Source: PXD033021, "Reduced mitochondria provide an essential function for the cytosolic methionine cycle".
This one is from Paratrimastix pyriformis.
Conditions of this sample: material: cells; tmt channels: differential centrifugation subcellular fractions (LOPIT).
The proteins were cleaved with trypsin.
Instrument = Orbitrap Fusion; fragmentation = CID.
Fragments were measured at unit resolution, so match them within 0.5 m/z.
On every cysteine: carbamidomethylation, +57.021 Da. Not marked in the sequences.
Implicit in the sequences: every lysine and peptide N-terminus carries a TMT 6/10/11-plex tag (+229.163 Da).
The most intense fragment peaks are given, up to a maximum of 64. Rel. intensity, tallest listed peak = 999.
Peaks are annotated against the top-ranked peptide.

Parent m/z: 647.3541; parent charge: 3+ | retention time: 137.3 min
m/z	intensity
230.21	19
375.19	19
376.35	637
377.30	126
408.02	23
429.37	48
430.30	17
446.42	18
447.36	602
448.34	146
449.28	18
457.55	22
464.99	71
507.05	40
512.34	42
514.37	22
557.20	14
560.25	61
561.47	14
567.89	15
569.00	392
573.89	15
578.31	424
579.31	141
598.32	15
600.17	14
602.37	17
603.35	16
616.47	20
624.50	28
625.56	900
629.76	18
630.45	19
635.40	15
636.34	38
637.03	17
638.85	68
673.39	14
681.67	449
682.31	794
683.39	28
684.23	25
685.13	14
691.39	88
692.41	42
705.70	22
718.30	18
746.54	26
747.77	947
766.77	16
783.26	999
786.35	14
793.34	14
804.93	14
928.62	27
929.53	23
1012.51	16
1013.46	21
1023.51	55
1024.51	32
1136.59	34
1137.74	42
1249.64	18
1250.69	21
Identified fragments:
376.35 y1 +K
447.36 y2 +A
578.31 y3 +M
691.39 y4 +L
1023.51 b6
512.34 b6++
1136.59 b7 +L
569.00 b7++
1249.64 b8 +L
625.56 b8++
682.31 b9++ +L
747.77 b10++ +M
783.26 b11++ +A
429.37 y2-H2O
616.47 b8-H2O++
377.30 y1 13C
430.30 y2-H2O 13C
448.34 y2 13C
579.31 y3 13C
692.41 y4 13C
1024.51 b6 13C
Rank 1: EQDYEELLLMAK, probability 99%
Chemical formula: C81[13C]8H144N16[15N]2O27S
Theoretical neutral mass: 1939.0378 Da
Error: +1.4 ppm
Explained intensity: 82%
Bonds covered: 6 of 11
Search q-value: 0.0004
From protein: ODAD1 central coiled coil region domain-containing protein (PAPYR_2210, A0ABQ8UTX8)
Residues: 226-237
Species: Paratrimastix pyriformis
Neutral mass: 1939.040 Da
Residues the ladder does not order: E1-E6